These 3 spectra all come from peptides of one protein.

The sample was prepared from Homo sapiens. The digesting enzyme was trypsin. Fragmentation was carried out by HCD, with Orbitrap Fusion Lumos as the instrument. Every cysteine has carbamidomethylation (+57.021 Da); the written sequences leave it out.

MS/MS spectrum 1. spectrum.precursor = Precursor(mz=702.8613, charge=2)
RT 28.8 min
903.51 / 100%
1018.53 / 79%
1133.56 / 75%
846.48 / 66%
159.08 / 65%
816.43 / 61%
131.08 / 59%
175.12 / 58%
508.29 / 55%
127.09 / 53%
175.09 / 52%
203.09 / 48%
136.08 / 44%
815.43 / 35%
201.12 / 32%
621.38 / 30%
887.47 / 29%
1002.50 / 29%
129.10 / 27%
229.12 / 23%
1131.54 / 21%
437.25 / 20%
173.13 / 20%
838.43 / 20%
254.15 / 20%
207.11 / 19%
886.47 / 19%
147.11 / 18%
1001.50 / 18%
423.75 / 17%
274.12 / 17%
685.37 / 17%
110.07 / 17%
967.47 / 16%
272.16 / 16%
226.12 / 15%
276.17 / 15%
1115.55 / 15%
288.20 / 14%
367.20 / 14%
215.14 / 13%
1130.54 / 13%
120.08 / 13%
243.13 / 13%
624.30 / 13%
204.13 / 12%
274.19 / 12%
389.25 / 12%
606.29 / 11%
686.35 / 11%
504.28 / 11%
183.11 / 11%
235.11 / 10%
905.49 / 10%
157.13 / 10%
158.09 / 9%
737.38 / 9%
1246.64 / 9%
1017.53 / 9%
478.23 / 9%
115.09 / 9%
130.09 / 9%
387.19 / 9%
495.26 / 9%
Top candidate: SALDN[+0.9840]GPQIAYVR
Posterior probability: 0.99
Marked peaks: {"175.12": "y_1", "274.19": "y_2", "437.25": "y_3", "508.29": "y_4", "621.38": "y_5", "846.48": "y_7", "423.75": "y_7 2+", "903.51": "y_8", "1018.53": "y_9", "1133.56": "y_10", "1246.64": "y_11", "159.08": "b_2", "272.16": "b_3", "387.19": "b_4", "1131.54": "b_11", "158.09": "y_1-NH3", "886.47": "y_8-NH3", "1001.50": "y_9-NH3", "1115.55": "y_10-H2O", "254.15": "b_3-H2O", "131.08": "a_2", "201.12": "int LD-CO", "207.11": "int AY-CO", "229.12": "int LD", "235.11": "int AY", "136.08": "immonium Y"}

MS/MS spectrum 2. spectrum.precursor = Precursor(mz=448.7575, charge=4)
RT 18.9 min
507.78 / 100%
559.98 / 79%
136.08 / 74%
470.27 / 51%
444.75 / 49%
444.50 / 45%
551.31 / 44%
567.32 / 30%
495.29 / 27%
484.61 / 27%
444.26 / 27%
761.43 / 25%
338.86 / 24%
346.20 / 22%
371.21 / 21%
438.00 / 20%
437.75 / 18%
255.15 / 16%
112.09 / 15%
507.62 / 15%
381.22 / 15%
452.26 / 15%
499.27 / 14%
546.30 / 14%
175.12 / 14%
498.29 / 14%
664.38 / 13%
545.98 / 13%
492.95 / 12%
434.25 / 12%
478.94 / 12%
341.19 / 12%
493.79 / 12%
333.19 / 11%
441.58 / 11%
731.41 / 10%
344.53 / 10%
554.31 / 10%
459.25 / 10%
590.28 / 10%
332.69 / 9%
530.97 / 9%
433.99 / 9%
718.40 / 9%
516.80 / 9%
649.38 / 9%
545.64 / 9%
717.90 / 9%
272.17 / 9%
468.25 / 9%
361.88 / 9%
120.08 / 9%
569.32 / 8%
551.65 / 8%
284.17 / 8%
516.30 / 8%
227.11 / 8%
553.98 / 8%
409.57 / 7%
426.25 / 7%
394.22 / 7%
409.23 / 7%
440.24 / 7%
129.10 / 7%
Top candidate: PSRPPRPSRPPPPTPR
Posterior probability: 0.99
Marked peaks: {"175.12": "y_1", "272.17": "y_2", "470.27": "y_4", "567.32": "y_5", "284.17": "y_5 2+", "664.38": "y_6", "332.69": "y_6 2+", "761.43": "y_7", "381.22": "y_7 2+", "551.31": "y_10 2+", "452.26": "y_12 3+", "484.61": "y_13 3+", "341.19": "b_3", "346.20": "b_6 2+", "516.30": "b_9 2+", "344.53": "b_9 3+", "409.23": "b_11 3+", "441.58": "b_12 3+", "507.62": "b_14 3+", "255.15": "y_2-NH3", "493.79": "y_9-H2O 2+", "717.90": "y_13-NH3 2+", "507.78": "b_9-NH3 2+", "444.26": "p-H2O 4+", "444.50": "p-NH3 4+", "112.09": "immonium R-NH3", "444.75": "p-NH3 4+ M+1", "516.80": "b_9 2+ M+1", "718.40": "y_13-NH3 2+ M+1"}

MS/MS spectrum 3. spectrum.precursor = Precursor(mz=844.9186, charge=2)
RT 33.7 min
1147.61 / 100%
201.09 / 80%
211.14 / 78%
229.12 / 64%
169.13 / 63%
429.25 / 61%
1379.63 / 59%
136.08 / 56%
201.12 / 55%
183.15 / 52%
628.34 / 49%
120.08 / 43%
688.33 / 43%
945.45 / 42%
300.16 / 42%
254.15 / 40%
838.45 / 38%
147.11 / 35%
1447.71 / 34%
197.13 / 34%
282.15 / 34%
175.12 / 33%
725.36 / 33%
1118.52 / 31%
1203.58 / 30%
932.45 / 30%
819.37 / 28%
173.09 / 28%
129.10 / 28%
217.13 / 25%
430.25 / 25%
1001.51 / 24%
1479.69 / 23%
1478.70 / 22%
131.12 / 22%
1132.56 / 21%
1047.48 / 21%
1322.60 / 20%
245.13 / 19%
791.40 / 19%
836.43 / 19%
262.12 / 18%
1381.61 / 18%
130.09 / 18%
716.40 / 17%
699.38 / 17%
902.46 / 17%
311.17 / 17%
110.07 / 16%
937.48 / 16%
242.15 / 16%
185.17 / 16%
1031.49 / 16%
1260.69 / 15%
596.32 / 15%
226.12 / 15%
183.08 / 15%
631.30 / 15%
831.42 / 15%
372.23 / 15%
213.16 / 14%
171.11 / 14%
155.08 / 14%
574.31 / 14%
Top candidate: LPVGGFADLMGSN[+0.9840]GPQK
Posterior probability: 0.98
Marked peaks: {"147.11": "y_1", "372.23": "y_3", "631.30": "y_6", "688.33": "y_7", "819.37": "y_8", "932.45": "y_9", "1047.48": "y_10", "1118.52": "y_11", "1322.60": "y_13", "1379.63": "y_14", "1478.70": "y_15", "211.14": "b_2", "1001.51": "b_10", "129.10": "y_1-H2O", "130.09": "y_1-NH3", "183.15": "a_2", "254.15": "int PVG", "262.12": "int GGF", "300.16": "int ADL", "311.17": "int PVGG", "120.08": "immonium F"}

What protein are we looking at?
E3 ubiquitin-protein ligase Itchy homolog (ITCH, Q96J02).

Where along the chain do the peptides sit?
PSRPPRPSRPPPPTPR (250-265), SALDNGPQIAYVR (514-526), LPVGGFADLMGSNGPQK (837-853).

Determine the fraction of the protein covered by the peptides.
covered=46; length=903 residues; coverage=5%